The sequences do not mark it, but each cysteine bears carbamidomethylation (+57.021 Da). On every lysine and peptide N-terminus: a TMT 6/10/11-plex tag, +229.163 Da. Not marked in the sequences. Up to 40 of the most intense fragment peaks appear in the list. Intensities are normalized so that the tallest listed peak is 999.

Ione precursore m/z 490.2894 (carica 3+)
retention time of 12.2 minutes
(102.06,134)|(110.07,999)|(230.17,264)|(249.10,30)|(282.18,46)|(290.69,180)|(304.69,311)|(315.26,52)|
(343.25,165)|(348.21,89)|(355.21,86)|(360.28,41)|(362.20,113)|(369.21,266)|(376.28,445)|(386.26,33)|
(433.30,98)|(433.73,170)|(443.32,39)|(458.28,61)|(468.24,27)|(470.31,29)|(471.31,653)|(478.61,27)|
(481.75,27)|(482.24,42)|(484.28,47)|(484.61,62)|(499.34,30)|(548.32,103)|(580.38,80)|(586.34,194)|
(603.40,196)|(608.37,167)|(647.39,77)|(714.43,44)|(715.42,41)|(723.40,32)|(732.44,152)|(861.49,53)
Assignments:
- imm. E, 102.06
- imm. H, 110.07
- intact tag, 230.17
- b3^2, 304.69
- a1, 315.26
- b1, 343.25
- b4^2, 369.21
- y1, 376.28
- b5^2, 433.73
- a2, 443.32
- b2, 471.31
- b6-H2O^2, 481.75
- b6-NH3^2, 482.24
- precursor-H2O^3, 484.28
- precursor-NH3^3, 484.61
- a3, 580.38
- y3, 603.40
- b3, 608.37
- y4-H2O, 714.43
- y4-NH3, 715.42
- y4, 732.44
- y5, 861.49
Putative peptide: IQHEENIK
Est. probability: 99%
Modifications: only the fixed ones | Measured neutral mass: 1467.846 Da | Order not fixed by the main ion series: N6-I7

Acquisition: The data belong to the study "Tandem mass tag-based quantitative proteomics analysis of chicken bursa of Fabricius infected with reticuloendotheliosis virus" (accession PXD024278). The origin of the sample is Gallus gallus. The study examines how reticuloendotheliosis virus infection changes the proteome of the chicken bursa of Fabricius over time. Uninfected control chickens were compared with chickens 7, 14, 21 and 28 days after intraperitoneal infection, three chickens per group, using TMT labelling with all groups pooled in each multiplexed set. Conditions of this sample: strain: specific-pathogen-free chicken; material: bursa of Fabricius; fraction: 5. The enzyme used for digestion was trypsin. Recorded with HCD fragmentation (instrument: Q Exactive Plus).